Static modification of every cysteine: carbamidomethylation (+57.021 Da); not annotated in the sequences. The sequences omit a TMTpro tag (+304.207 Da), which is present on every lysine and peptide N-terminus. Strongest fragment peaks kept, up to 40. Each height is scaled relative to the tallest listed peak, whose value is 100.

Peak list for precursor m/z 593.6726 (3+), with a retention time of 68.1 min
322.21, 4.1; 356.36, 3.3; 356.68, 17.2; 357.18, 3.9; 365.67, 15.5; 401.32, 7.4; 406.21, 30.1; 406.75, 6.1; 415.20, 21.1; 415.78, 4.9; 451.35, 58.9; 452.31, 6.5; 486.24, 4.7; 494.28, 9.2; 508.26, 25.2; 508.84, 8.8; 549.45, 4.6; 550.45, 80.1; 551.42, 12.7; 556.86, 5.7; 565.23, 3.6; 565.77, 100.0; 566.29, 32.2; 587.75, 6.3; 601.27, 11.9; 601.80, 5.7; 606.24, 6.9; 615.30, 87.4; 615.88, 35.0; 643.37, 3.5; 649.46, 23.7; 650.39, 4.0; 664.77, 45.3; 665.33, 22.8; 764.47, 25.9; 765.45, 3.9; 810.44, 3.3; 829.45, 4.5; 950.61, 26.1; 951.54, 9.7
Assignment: GSGHSVWDVVK - 0.99
Modifications: only the fixed ones
Calculated mass: 1777.9972 Da
Error: -0.7 ppm
Intensity explained: 77%
Cleavages seen: 7 of 10
Protein: UDP-glucose 4-epimerase (KY5_0697c, A0A291Q2J6)
Observed mass: 1777.996 Da
Peak identities:
y(1) 451.35
y(2) 550.45
y(3) 649.46
y(4) 764.47
y(5) 950.61
b(4) 643.37
b(4)^2 322.21
b(5)^2 365.67
b(6) 829.45
b(6)^2 415.20
b(7)^2 508.26
b(8)^2 565.77
b(9)^2 615.30
b(10)^2 664.77
b(5)-H2O^2 356.68
b(6)-H2O^2 406.21
b(8)-H2O^2 556.86
y(1) iso1 452.31
y(2) iso1 551.42
y(3) iso1 650.39
y(4) iso1 765.45
y(5) iso1 951.54

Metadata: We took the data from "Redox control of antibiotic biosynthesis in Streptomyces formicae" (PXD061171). This one is from Streptomyces formicae. The sample: material: whole-cell biomass; medium: SFM agar; time: 5 days growth. Digested with trypsin. How were the spectra acquired? On Orbitrap Eclipse, using CID. Expect fragment mass errors of up to 0.5 m/z.